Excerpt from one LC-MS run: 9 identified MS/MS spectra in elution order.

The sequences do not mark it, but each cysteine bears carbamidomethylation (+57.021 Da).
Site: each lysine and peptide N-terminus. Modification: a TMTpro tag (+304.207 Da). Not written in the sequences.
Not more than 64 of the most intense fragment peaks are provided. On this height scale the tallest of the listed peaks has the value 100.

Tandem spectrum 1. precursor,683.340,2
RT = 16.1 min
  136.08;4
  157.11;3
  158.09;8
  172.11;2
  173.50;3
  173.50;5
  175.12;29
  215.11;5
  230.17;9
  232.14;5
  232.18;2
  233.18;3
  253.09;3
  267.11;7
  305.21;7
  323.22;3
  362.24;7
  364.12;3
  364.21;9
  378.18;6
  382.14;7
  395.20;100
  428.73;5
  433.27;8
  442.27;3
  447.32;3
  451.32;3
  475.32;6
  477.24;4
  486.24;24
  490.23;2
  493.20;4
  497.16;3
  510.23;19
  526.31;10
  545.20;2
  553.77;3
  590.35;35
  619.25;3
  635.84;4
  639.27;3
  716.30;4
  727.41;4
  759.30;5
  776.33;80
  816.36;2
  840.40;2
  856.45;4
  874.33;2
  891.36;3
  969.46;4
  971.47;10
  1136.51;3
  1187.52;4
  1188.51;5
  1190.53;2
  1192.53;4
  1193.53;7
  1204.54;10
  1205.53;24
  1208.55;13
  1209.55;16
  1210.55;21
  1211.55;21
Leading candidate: GLDHEDYGR
How sure: secure
Competing matches: none
Explained intensity: 67%
Precursor neutral mass: 1364.665 Da
Peak labels:
- 136.08: Y immonium
- 157.11: y1-H2O
- 158.09: y1-NH3
- 175.12: y1
- 215.11: y2-NH3
- 232.14: y2
- 253.09: int. DH
- 267.11: int. HE
- 305.21: tag ion
- 362.24: b1
- 364.12: int. DHE-H2O
- 364.21: b4^2+
- 378.18: y3-NH3
- 382.14: int. DHE
- 395.20: y3
- 428.73: b5^2+
- 447.32: a2
- 475.32: b2
- 477.24: b6-H2O^2+
- 486.24: b6^2+
- 493.20: y4-NH3
- 497.16: int. DHED
- 510.23: y4
- 545.20: int. HEDY
- 590.35: b3
- 639.27: y5
- 727.41: b4
- 759.30: y6-NH3
- 776.33: y6
- 856.45: b5
- 874.33: y7-NH3
- 891.36: y7
- 971.47: b6

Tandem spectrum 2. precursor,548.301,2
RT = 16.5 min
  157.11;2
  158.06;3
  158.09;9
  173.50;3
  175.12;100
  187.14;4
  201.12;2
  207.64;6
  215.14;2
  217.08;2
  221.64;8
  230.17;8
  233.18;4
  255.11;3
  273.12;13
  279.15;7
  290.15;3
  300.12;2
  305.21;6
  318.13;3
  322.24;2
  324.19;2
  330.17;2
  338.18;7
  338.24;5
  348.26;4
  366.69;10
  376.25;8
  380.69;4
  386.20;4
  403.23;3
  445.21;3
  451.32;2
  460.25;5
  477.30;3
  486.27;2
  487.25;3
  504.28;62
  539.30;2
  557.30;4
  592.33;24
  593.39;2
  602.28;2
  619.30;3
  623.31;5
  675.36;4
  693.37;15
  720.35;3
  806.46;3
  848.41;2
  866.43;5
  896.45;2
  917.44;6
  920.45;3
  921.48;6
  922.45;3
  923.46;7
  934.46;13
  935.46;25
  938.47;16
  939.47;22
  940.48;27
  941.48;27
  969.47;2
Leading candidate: ATDTLDR
How sure: secure
Competing matches: none
Explained intensity: 54%
Source protein: Ribosome-releasing factor 2, mitochondrial (Gfm2, Q5BJP6)
Position in protein: 573-579
Species: Rattus norvegicus
Precursor neutral mass: 1094.587 Da
Peak labels:
- 157.11: y1-H2O
- 158.09: y1-NH3
- 175.12: y1
- 187.14: int. TL-CO
- 215.14: int. TL
- 217.08: int. TD
- 273.12: y2-NH3
- 290.15: y2
- 300.12: int. TDT-H2O
- 305.21: tag ion
- 318.13: int. TDT
- 330.17: int. DTL
- 348.26: a1
- 376.25: b1
- 386.20: y3-NH3
- 403.23: y3
- 477.30: b2
- 486.27: y4-H2O
- 487.25: y4-NH3
- 504.28: y4
- 539.30: precursor-H2O^2+
- 592.33: b3
- 602.28: y5-NH3
- 619.30: y5
- 675.36: b4-H2O
- 693.37: b4
- 720.35: y6
- 806.46: b5
- 921.48: b6

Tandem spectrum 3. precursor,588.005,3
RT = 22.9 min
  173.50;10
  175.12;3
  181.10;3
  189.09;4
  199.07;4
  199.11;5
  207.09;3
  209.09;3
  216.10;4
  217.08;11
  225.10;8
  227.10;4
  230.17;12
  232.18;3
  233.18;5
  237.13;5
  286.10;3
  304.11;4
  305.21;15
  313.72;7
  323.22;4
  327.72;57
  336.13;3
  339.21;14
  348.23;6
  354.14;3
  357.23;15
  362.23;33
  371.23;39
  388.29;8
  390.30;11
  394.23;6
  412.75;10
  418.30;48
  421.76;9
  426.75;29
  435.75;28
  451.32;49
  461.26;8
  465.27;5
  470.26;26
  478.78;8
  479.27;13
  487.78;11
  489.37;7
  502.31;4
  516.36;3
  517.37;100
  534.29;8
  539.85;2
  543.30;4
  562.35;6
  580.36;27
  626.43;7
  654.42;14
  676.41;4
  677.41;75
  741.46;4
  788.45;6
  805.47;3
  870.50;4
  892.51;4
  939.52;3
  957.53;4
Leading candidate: IVHSESQPEK
How sure: secure
Competing matches: none
Explained intensity: 84%
Precursor neutral mass: 1760.993 Da
Peak labels:
- 189.09: int. SE-CO
- 199.07: int. SE-H2O
- 199.11: int. PE-CO
- 207.09: int. HS-H2O
- 209.09: int. PE-H2O
- 216.10: int. SQ
- 217.08: int. SE
- 225.10: int. HS
- 227.10: int. PE
- 237.13: int. VH
- 286.10: int. SES-H2O
- 304.11: int. SES
- 305.21: tag ion
- 327.72: b3^2+
- 336.13: int. HSE-H2O
- 339.21: y3^2+
- 354.14: int. HSE
- 362.23: b4-H2O^2+
- 371.23: b4^2+
- 390.30: a1
- 394.23: y4-H2O^2+
- 418.30: b1
- 426.75: b5-H2O^2+
- 435.75: b5^2+
- 451.32: y1
- 470.26: b6-H2O^2+
- 479.27: b6^2+
- 489.37: a2
- 517.37: b2
- 534.29: b7-H2O^2+
- 543.30: b7^2+
- 562.35: y2-H2O
- 580.36: y2
- 626.43: a3
- 654.42: b3
- 677.41: y3
- 741.46: b4
- 788.45: y4-NH3
- 805.47: y4
- 870.50: b5
- 892.51: y5
- 939.52: b6-H2O
- 957.53: b6

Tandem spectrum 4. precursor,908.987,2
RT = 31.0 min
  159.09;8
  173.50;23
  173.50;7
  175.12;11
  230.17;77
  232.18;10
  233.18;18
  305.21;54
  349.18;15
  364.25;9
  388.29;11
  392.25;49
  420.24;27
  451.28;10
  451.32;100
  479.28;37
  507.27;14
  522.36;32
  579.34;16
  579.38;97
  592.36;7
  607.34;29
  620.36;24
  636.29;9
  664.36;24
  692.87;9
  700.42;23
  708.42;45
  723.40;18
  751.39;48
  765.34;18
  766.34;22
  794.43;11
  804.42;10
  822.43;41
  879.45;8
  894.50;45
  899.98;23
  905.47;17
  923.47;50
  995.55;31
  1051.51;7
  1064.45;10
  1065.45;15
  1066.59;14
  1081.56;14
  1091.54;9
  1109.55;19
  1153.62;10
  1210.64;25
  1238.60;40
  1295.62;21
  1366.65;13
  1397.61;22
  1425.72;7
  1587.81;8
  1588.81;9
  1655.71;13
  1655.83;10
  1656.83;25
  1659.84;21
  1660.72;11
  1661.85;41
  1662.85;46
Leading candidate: SSQGSATWEGAK
How sure: secure
Competing matches: none
Explained intensity: 63%
Source protein: RING-type E3 ubiquitin transferase (Dzip3, D4A1V8)
Position in protein: 1121-1132
Species: Rattus norvegicus
Precursor neutral mass: 1815.959 Da
Peak labels:
- 159.09: W immonium
- 305.21: tag ion
- 364.25: a1
- 392.25: b1
- 451.28: a2
- 451.32: y1
- 479.28: b2
- 522.36: y2
- 579.34: a3
- 579.38: y3
- 607.34: b3
- 664.36: b4
- 708.42: y4
- 723.40: a5
- 751.39: b5
- 794.43: a6
- 804.42: b6-H2O
- 822.43: b6
- 894.50: y5
- 899.98: precursor-H2O^2+
- 905.47: b7-H2O
- 923.47: b7
- 995.55: y6
- 1066.59: y7
- 1081.56: a8
- 1091.54: b8-H2O
- 1109.55: b8
- 1153.62: y8
- 1210.64: y9
- 1238.60: b9
- 1295.62: b10
- 1366.65: b11
- 1425.72: y11
Likely also present: DSLMPSDEASESSR [z=2] - y1 175.12, y3 349.18, b2 507.27, b3 620.36, y6 636.29, y7 765.34, y10 1064.45

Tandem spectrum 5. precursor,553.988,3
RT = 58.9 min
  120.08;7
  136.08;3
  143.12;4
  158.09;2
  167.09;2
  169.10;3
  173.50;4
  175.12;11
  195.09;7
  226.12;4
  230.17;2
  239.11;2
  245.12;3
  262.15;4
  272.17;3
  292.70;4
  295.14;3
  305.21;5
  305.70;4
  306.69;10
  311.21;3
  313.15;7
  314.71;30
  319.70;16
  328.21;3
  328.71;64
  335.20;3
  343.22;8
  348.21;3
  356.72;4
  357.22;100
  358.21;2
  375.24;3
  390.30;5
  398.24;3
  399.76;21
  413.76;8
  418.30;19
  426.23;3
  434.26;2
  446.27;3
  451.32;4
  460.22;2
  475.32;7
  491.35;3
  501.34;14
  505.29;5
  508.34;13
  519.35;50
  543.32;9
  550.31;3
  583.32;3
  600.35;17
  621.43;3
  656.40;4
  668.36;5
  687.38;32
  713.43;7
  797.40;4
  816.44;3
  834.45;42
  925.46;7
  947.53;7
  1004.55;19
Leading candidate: TIHGISVSTVWR
How sure: probable
Competing matches: none
Explained intensity: 56%
Source protein: Microtubule-associated protein 7 (Map7, A0A8I6GKH8)
Position in protein: 309-320
Species: Rattus norvegicus
Precursor neutral mass: 1658.942 Da
Peak labels:
- 158.09: y1-NH3
- 167.09: int. HG-CO
- 175.12: y1
- 195.09: int. HG
- 305.21: tag ion
- 319.70: b3-H2O^2+
- 328.71: b3^2+
- 348.21: b4-H2O^2+
- 357.22: b4^2+
- 413.76: b5^2+
- 491.35: a2
- 501.34: b2-H2O
- 519.35: b2
- 656.40: b3
- 713.43: b4
- 816.44: y7-H2O
- 834.45: y7
- 947.53: y8
- 1004.55: y9

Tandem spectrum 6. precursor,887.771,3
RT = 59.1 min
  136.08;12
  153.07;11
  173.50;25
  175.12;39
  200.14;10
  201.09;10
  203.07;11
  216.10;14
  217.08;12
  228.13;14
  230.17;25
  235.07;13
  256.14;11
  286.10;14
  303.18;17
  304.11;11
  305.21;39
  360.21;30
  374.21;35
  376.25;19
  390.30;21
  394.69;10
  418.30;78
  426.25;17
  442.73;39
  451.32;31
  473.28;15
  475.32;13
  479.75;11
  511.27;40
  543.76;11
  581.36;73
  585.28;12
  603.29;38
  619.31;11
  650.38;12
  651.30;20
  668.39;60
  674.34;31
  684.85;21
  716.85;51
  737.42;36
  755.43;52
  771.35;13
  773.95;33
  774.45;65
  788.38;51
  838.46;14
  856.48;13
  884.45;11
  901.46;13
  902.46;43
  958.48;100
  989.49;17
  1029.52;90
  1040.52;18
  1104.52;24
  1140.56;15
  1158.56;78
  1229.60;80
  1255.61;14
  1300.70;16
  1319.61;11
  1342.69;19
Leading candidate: LYSSM(+15.99)SDTNLAEAGLNYHAQR
How sure: secure
Competing matches: none
Explained intensity: 72%
Source protein: Protein bassoon (Bsn, O88778)
Position in protein: 1973-1993
Species: Rattus norvegicus
Precursor neutral mass: 2660.291 Da
Peak labels:
- 136.08: Y immonium
- 175.12: y1
- 200.14: int. NL-CO
- 201.09: int. AE
- 203.07: int. SD
- 216.10: int. TN
- 217.08: int. DT
- 228.13: int. NL
- 235.07: int. SM(+15.99)
- 256.14: y4^2+
- 286.10: int. SDT-H2O
- 303.18: y2
- 304.11: int. SDT
- 305.21: tag ion
- 374.21: y3
- 390.30: a1
- 394.69: y6^2+
- 418.30: b1
- 479.75: y8^2+
- 511.27: y4
- 581.36: b2
- 650.38: b3-H2O
- 668.39: b3
- 674.34: y5
- 737.42: b4-H2O
- 755.43: b4
- 771.35: y6-NH3
- 788.38: y6
- 838.46: b5-CH4SO
- 884.45: b5-H2O
- 901.46: y7
- 902.46: b5
- 958.48: y8
- 989.49: b6
- 1029.52: y9
- 1040.52: b7-CH4SO
- 1104.52: b7
- 1140.56: y10-H2O
- 1158.56: y10
- 1229.60: y11
- 1255.61: b9-CH4SO
- 1319.61: b9
- 1342.69: y12

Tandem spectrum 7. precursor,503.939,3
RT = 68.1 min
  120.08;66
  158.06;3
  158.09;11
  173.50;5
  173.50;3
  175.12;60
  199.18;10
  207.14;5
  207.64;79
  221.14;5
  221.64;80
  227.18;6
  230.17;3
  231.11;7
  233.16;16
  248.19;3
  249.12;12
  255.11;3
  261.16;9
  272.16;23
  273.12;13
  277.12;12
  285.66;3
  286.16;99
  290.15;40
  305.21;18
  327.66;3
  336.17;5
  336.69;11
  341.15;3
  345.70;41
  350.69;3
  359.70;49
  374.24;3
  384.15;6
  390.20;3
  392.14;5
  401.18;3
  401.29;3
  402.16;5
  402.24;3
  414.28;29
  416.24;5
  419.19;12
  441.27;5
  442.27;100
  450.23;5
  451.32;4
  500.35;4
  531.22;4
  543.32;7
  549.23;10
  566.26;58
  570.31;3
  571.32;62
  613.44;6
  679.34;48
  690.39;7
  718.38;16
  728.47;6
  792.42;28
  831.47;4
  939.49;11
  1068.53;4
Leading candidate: HEFLIFEDR
How sure: secure
Competing matches: none
Explained intensity: 78%
Source protein: Uridine 5'-monophosphate synthase (Umps, A0ABK0M2N2)
Position in protein: 305-313
Species: Rattus norvegicus
Precursor neutral mass: 1508.795 Da
Peak labels:
- 120.08: F immonium
- 158.09: y1-NH3
- 175.12: y1
- 199.18: int. LI-CO
- 221.64: b1^2+
- 227.18: int. LI
- 233.16: int. FL-CO
- 249.12: int. EF-CO
- 261.16: int. FL
- 273.12: y2-NH3
- 277.12: int. EF
- 286.16: b2^2+
- 290.15: y2
- 305.21: tag ion
- 350.69: b3-H2O^2+
- 359.70: b3^2+
- 374.24: int. FLI
- 390.20: int. EFL
- 392.14: int. FED
- 401.18: y3-H2O
- 402.16: y3-NH3
- 414.28: a1
- 416.24: b4^2+
- 419.19: y3
- 442.27: b1
- 543.32: a2
- 549.23: y4-NH3
- 566.26: y4
- 571.32: b2
- 679.34: y5
- 690.39: a3
- 718.38: b3
- 792.42: y6
- 831.47: b4
- 939.49: y7
- 1068.53: y8

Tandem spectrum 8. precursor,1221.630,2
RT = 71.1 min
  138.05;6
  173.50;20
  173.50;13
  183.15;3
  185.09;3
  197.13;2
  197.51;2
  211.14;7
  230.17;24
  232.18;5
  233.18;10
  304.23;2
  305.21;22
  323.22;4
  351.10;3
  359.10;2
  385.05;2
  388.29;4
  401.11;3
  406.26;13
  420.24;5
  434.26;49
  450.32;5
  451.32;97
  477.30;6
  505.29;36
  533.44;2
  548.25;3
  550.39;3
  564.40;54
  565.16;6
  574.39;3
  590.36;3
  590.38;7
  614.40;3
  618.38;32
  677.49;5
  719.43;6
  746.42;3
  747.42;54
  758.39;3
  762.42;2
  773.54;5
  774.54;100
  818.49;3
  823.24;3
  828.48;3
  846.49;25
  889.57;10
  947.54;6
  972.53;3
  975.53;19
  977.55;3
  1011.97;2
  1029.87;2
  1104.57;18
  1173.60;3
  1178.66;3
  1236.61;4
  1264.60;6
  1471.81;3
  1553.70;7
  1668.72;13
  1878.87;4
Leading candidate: EALEVEECSSDDPIIK
How sure: secure
Competing matches: none
Explained intensity: 78%
Source protein: E3 ubiquitin-protein ligase Praja-2 (Pja2, Q63364)
Position in protein: 345-360
Species: Rattus norvegicus
Precursor neutral mass: 2441.245 Da
Peak labels:
- 183.15: int. PI-CO
- 211.14: int. PI
- 305.21: tag ion
- 406.26: a1
- 434.26: b1
- 451.32: y1
- 477.30: a2
- 505.29: b2
- 564.40: y2
- 590.38: a3
- 618.38: b3
- 677.49: y3
- 719.43: a4
- 747.42: b4
- 774.54: y4
- 818.49: a5
- 828.48: b5-H2O
- 846.49: b5
- 889.57: y5
- 947.54: a6
- 975.53: b6
- 1104.57: b7
- 1178.66: y8
- 1236.61: a8
- 1264.60: b8
- 1553.70: b11
- 1668.72: b12
- 1878.87: b14

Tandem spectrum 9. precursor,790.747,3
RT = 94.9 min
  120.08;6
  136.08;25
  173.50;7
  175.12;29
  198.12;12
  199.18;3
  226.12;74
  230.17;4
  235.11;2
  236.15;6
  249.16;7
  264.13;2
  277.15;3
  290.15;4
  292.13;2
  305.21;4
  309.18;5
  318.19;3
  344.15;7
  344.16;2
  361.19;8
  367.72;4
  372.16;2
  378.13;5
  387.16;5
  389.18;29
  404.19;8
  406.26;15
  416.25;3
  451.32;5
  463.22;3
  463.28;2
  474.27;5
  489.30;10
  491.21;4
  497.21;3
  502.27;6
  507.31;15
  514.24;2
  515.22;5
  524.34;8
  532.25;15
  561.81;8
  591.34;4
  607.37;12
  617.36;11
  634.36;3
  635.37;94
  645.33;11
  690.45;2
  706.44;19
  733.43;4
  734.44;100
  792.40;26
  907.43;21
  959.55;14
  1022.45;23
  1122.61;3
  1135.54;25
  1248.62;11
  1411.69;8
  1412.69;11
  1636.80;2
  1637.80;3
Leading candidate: TTQVPQYILDDFIQNDR
How sure: secure
Competing matches: none
Explained intensity: 88%
Source protein: ATP-dependent RNA helicase A (Dhx9, A0A8I6ABZ7)
Position in protein: 421-437
Species: Rattus norvegicus
Precursor neutral mass: 2369.219 Da
Peak labels:
- 120.08: F immonium
- 136.08: Y immonium
- 175.12: y1
- 198.12: int. PQ-CO
- 226.12: int. PQ
- 249.16: int. YI-CO
- 264.13: int. QY-CO
- 277.15: int. YI
- 290.15: y2
- 292.13: int. QY
- 305.21: tag ion
- 344.15: int. LDD
- 378.13: int. DDF
- 387.16: y3-NH3
- 389.18: int. PQY
- 404.19: y3
- 406.26: b1
- 489.30: b2-H2O
- 491.21: int. LDDF
- 502.27: int. PQYI
- 507.31: b2
- 514.24: y4-H2O
- 515.22: y4-NH3
- 532.25: y4
- 607.37: a3
- 617.36: b3-H2O
- 635.37: b3
- 645.33: y5
- 706.44: a4
- 734.44: b4
- 792.40: y6
- 907.43: y7
- 959.55: b6
- 1022.45: y8
- 1122.61: b7
- 1135.54: y9
- 1248.62: y10
- 1411.69: y11
- 1412.69: y11 M+1
- 1636.80: y13
- 1637.80: y13 M+1

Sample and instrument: Origin (species): Rattus norvegicus. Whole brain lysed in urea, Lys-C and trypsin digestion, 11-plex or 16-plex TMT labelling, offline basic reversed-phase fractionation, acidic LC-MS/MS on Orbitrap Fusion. The sample: material: whole brain. Proteins were digested with trypsin. Instrument: Orbitrap Fusion, HCD.